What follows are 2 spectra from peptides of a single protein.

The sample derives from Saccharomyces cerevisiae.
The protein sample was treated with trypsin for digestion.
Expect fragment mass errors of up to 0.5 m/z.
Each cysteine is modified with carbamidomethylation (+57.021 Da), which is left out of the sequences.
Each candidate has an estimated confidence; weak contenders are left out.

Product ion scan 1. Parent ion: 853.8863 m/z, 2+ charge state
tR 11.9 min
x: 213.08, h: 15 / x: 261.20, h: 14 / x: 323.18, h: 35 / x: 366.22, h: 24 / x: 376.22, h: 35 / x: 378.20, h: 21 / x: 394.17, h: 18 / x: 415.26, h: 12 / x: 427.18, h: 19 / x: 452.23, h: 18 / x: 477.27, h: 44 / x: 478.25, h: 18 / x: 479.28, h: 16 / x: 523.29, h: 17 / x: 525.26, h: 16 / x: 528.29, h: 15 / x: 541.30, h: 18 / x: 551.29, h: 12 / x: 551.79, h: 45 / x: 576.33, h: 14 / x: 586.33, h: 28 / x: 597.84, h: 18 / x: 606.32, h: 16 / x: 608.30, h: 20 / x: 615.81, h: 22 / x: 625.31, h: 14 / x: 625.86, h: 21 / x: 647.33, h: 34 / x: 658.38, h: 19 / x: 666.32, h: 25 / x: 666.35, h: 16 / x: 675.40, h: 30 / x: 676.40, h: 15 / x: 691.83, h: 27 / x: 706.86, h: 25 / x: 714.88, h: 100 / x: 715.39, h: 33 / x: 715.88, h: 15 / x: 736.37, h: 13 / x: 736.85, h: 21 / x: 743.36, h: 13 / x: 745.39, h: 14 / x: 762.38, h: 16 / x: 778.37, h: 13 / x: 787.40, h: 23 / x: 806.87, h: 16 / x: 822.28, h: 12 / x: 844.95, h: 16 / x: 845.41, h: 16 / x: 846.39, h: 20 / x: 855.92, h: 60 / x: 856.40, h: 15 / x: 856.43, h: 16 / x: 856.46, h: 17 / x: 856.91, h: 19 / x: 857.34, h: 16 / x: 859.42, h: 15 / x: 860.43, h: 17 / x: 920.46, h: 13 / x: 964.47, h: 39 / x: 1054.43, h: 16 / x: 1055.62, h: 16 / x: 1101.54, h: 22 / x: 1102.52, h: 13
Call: YDVIDHCEVVTDNK (secure)
What each peak is: 261.20: y(2), 376.22: y(3), 378.20: b(3), 477.27: y(4), 478.25: y(4) M+1, 551.29: y(9)²⁺, 576.33: y(5), 606.32: b(5), 658.38: y(6)-NH3, 675.40: y(6), 676.40: y(6) M+1, 714.88: y(12)²⁺, 743.36: b(6), 787.40: y(7)-NH3, 844.95: p-H2O²⁺, 964.47: y(8), 1101.54: y(9), 1102.52: y(9) M+1

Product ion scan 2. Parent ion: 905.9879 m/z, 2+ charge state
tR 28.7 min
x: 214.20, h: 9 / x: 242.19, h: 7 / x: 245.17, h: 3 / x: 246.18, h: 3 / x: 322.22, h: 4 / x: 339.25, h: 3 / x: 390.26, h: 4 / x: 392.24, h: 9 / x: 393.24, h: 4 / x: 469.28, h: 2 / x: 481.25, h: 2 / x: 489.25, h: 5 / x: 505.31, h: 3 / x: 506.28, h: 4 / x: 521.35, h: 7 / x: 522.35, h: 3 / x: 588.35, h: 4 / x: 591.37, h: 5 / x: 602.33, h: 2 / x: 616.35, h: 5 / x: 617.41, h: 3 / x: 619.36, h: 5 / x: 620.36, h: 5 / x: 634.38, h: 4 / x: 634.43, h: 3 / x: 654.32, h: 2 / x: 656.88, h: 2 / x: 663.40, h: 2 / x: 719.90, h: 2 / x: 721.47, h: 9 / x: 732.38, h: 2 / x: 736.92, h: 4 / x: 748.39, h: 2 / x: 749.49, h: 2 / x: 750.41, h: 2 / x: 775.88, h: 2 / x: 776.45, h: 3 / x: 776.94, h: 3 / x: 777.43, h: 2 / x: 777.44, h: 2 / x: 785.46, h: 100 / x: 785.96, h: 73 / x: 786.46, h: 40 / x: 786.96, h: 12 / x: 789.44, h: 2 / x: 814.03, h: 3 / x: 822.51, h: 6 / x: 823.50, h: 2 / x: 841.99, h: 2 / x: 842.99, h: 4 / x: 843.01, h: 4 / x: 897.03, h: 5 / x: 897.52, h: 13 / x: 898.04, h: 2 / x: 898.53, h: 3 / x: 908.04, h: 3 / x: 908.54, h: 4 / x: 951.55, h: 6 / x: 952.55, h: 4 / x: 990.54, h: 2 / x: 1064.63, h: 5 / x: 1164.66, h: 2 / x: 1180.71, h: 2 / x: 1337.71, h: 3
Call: QIPFFNLETSIFNLK (secure)
What each peak is: 214.20: a(2), 322.22: b(3)-NH3, 339.25: b(3), 469.28: b(4)-NH3, 521.35: y(4), 522.35: y(4) M+1, 616.35: b(5)-NH3, 634.38: y(5), 663.40: y(11)²⁺, 721.47: y(6), 736.92: y(12)²⁺, 785.46: y(13)²⁺, 822.51: y(7), 823.50: y(7) M+1, 841.99: y(14)²⁺, 897.03: p-H2O²⁺, 951.55: y(8), 952.55: y(8) M+1, 1064.63: y(9)

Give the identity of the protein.
Phosphatidylinositol 3-kinase VPS34 (VPS34, P22543).

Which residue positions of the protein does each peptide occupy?
QIPFFNLETSIFNLK (119-133), YDVIDHCEVVTDNK (148-161).

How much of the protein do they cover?
Of the 875 residues in the protein, the peptides cover 29, or 3%.